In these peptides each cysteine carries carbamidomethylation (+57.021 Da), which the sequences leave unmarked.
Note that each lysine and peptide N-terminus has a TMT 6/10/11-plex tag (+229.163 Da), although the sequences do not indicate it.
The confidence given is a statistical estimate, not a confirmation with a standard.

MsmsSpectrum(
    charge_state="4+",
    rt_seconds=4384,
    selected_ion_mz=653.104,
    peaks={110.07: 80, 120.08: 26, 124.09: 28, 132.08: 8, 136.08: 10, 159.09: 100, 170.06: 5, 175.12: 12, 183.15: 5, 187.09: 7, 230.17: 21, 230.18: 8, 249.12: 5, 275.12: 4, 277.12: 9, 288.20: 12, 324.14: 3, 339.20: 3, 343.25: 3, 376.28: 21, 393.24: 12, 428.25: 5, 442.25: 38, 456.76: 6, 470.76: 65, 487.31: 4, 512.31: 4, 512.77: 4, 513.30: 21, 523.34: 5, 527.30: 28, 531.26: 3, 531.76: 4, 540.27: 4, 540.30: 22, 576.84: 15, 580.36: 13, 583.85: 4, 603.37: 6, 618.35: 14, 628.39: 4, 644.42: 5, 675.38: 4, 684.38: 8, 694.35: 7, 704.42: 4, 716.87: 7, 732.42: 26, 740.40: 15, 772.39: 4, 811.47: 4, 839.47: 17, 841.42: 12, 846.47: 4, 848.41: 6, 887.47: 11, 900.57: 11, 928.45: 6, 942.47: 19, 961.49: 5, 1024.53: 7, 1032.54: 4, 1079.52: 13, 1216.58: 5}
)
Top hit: YFLWPLQHGTLHFCGFK
Assignment confidence: confident
Monoisotopic mass: 2608.3819 Da; Matched intensity: 45%; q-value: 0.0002; Species: Mus musculus; Observed mass: 2608.387 Da; Order not shown by the fragments: L3-W4, P5-Q7, H8-L11
Ion assignments: 159.09 [imm(W)]; 110.07 [imm(H)]; 120.08 [imm(F)]; 540.30 [b(2)]; 376.28 [y(1)]; 230.17 [cleaved tag]; 839.47 [b(4)]; 740.40 [y(4)]; 580.36 [y(3)]; 393.24 [b(1)]; 887.47 [y(5)]; 136.08 [imm(Y)]; 716.87 [y(10)++]; 1024.53 [y(6)]; 523.34 [y(2)]; 772.39 [y(11)-NH3++]; 811.47 [a(4)]; 512.31 [a(2)]; 512.77 [y(6)++]; 339.20 [int PLQ]
Further peaks fit a co-eluting peptide: YPIEHGIITNWDDMEKIWHHTFYNELR, charge 6, m/z 653.50; its peaks: 175.12 [y(1)]; 288.20 [y(2)]; 603.37 [b(3)]; 694.35 [y(5)]; 732.42 [b(4)]; 841.42 [y(6)]; 942.47 [y(7)]; 1079.52 [y(8)]; 1216.58 [y(9)]

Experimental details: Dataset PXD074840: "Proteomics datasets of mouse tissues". The sample was sourced from Mus musculus. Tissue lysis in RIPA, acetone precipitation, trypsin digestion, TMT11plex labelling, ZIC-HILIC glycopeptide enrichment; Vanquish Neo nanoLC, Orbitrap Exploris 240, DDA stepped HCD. Digest: trypsin. Spectra were recorded on Orbitrap Exploris 240 using HCD fragmentation.